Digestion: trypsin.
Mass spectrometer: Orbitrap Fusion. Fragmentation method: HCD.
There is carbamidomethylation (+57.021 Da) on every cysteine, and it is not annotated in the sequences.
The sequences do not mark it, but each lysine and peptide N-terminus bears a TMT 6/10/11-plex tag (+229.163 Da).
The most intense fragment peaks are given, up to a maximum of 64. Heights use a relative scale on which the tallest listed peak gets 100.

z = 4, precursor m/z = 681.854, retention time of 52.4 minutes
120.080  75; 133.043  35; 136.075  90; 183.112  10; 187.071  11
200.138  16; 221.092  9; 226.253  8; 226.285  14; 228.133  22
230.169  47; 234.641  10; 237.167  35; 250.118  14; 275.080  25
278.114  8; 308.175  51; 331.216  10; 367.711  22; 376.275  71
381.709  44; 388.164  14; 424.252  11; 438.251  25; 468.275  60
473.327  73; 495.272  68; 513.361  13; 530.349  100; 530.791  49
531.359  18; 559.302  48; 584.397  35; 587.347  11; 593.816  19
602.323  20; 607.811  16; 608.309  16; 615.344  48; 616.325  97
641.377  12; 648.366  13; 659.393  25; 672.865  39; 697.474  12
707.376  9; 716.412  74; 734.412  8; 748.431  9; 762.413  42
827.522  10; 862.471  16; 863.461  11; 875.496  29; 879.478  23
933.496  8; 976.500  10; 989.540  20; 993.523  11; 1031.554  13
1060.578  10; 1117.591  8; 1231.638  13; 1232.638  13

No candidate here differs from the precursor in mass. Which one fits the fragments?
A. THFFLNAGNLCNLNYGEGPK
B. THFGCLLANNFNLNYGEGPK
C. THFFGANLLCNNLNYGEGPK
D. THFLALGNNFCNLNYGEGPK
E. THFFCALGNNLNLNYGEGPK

A
Matched fragment ions of the b and y series: 26 for A, 13 for B, 17 for C, 14 for D and 15 for E.

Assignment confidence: 99%
Explained peaks: 530.349 y3 | 616.325 b9 2+ | 136.075 imm Y | 120.080 imm F | 716.412 y5 | 473.327 y2 | 376.275 y1 | 495.272 b6 2+ | 468.275 b2 | 308.175 b3 2+ | 530.791 b7 2+ | 615.344 b3 | 559.302 b8 2+ | 230.169 cleaved tag | 381.709 b4 2+ | 762.413 b4 | 672.865 b10 2+ | 237.167 y2 2+ | 133.043 imm C(cam) | 875.496 b5 | 438.251 b5 2+ | 659.393 y4 | 275.080 internal CN | 879.478 y6 | 228.133 internal LN | 989.540 b6 | 608.309 b9-NH3 2+ M+1 | 200.138 internal LN-CO | 607.811 b9-NH3 2+ | 388.164 internal NLC | 250.118 internal NY-CO | 1232.638 b9 M+1 | 1231.638 b9 | 641.377 y4-H2O | 993.523 y7 | 187.071 internal GE | 587.347 a3 | 976.500 y7-NH3 | 331.216 b1 | 234.641 b2 2+ | 1060.578 b7 | 221.092 internal YG | 734.412 a4 | 1117.591 b8 | 278.114 internal NY